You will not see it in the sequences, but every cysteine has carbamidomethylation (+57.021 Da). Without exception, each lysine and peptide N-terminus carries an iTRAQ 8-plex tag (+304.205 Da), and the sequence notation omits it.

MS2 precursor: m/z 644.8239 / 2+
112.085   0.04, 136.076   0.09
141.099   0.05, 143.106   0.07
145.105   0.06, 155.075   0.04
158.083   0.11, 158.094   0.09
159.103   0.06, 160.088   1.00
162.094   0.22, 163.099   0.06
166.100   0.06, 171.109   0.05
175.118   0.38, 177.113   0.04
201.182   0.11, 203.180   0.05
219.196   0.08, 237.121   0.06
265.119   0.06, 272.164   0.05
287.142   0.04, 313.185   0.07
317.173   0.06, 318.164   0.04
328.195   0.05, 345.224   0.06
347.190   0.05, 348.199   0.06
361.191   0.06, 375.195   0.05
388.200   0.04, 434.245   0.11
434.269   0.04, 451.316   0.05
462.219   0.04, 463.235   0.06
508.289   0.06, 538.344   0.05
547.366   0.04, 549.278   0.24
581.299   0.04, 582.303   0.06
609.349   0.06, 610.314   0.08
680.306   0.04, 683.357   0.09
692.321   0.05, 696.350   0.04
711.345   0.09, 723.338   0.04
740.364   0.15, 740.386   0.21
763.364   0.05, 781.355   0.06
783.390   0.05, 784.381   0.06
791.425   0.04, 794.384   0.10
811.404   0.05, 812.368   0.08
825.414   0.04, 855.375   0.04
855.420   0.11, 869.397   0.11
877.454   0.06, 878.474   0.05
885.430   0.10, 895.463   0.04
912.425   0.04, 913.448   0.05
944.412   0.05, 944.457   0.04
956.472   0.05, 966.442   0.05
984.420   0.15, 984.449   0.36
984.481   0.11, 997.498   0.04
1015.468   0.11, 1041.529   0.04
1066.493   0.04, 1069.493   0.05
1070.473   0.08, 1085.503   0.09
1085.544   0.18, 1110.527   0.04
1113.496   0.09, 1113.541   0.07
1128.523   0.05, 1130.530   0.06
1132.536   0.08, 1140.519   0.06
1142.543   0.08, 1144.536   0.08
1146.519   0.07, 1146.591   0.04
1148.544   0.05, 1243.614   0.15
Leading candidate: EDMTYAVR [very strong]
PTMs: only the fixed ones
Chemical formula: C48[13C]7H89N14[15N]O18S
Precursor error: -8.0 ppm
Share of listed intensity explained: 18%
Backbone bonds with an ion: 6 of 7
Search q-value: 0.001
Source protein: Serine/arginine-rich splicing factor 1 (Srsf1, Q6PDM2)
Position in protein: 166-173
Protein's organism: Mus musculus
Measured neutral mass: 1287.633 Da
Residues the ladder does not order: M3-T4
Annotated peaks: 175.12 y1; 345.22 y3; 508.29 y4; 740.39 y6; 855.42 y7; 549.28 b2; 781.36 b4; 1015.47 b6; 158.09 y1-NH3; 328.20 y3-NH3; 723.34 y6-NH3; 763.36 b4-H2O; 136.08 immonium Y

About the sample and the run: The sample originates from Mus musculus. Sample details: material: cultured fibroblast cells; time: 24 h treatment; medium: DMEM with 10% fetal bovine serum; mixed in run: normal NIH-3T3 and Ras-transformed NIH-3T3 cells treated with vehicle (DMSO), geldanamycin, PU-H71 or pochoxime A. The proteins were cleaved with trypsin. Source instrument: TripleTOF 5600.